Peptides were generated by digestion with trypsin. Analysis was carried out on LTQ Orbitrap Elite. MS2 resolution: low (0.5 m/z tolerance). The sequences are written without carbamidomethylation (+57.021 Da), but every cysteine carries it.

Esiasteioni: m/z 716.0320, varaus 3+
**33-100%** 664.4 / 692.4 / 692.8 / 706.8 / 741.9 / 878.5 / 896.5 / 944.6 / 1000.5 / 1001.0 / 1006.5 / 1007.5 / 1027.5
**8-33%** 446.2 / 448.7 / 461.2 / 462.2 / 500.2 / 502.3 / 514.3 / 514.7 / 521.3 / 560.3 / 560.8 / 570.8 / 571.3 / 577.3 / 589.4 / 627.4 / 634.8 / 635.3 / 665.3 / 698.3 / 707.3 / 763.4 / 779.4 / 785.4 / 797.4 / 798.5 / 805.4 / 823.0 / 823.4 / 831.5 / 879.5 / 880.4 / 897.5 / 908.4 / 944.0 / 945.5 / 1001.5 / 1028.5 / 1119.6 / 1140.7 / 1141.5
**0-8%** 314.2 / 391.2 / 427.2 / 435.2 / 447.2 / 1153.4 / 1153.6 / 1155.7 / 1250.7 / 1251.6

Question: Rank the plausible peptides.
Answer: VHFGWLGVMIQDVSMDLAK
ID confidence: 99%
Alternative assignments: none in contention

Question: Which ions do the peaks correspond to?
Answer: 446.2 -> y4, 447.2 -> y4 isotope, 448.7 -> b8 2+, 514.3 -> b9 2+, 560.3 -> y10 2+ or y5-NH3, 570.8 -> b10 2+, 577.3 -> y5, 627.4 -> b5, 634.8 -> b11 2+, 664.4 -> y6, 665.3 -> y6 isotope, 692.8 -> b12 2+, 741.9 -> b13 2+, 763.4 -> y7, 779.4 -> b7-H2O, 785.4 -> b14 2+, 797.4 -> b7, 798.5 -> b7 isotope, 878.5 -> y8, 879.5 -> y8 isotope, 896.5 -> b8, 897.5 -> b8 isotope, 908.4 -> b16 2+, 1000.5 -> b18 2+, 1006.5 -> y9, 1007.5 -> y9 isotope, 1027.5 -> b9, 1028.5 -> b9 isotope, 1119.6 -> y10, 1140.7 -> b10, 1141.5 -> b10 isotope, 1251.6 -> b11-NH3

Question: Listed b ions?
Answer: b5, b7, b8, b9, b10, b11, b12, b13, b14, b16 and b18.

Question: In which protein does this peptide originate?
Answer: Probable periplasmic serine endoprotease DegP-like (BAE27_02835, A0A1E7YQD3), residues 280 to 298 (not unique: other genes encoding it, 1).